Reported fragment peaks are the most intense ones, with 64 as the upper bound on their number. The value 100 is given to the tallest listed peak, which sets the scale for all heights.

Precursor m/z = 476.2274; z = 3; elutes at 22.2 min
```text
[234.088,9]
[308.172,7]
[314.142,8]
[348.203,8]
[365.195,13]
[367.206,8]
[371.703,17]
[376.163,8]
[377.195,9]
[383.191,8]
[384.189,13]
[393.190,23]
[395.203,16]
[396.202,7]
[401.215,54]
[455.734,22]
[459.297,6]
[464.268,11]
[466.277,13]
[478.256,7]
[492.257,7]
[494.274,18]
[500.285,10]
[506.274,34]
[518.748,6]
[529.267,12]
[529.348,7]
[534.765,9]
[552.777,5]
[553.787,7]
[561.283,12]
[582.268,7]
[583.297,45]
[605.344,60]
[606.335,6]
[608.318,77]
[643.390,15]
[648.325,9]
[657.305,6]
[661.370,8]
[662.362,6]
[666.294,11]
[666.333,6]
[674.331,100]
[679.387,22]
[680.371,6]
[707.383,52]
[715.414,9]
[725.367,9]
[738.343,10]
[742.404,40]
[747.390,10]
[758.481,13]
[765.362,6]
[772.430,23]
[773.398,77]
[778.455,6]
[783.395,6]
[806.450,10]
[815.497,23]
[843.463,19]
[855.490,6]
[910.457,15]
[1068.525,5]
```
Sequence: SC[+71.0371]PGTHVC[+71.0371]VPER
Estimated probability: 0.99
Modified residues: propionamide on C2 and propionamide on C8
Chemical formula: C58H95N19O19S2
Matched intensity: 37%
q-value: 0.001
Protein: Prolow-density lipoprotein receptor-related protein 1 (LRP1, Q07954)
Species: Homo sapiens
Measured neutral mass: 1425.660 Da
Order not fixed by the main ion series: S1-C2, G4-T5, P10-R12
Peak identities:
234.088 → a(2)
384.189 → y(3)-NH3
393.190 → internal PGTH
395.203 → internal GTHV
401.215 → y(3)
455.734 → y(7) 2+
492.257 → internal PGTHV
500.285 → y(4)
534.765 → y(9) 2+
583.297 → y(10) 2+
657.305 → y(5)-NH3
674.331 → y(5)
773.398 → y(6)
910.457 → y(7)
1068.525 → y(9)

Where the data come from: Sampled organism(s): Homo sapiens. Sample conditions: material: cerebral cortex; clinical group: chronic traumatic encephalopathy; extract: sarkosyl-insoluble fraction. The digesting enzyme was trypsin. Instrument | timsTOF Pro.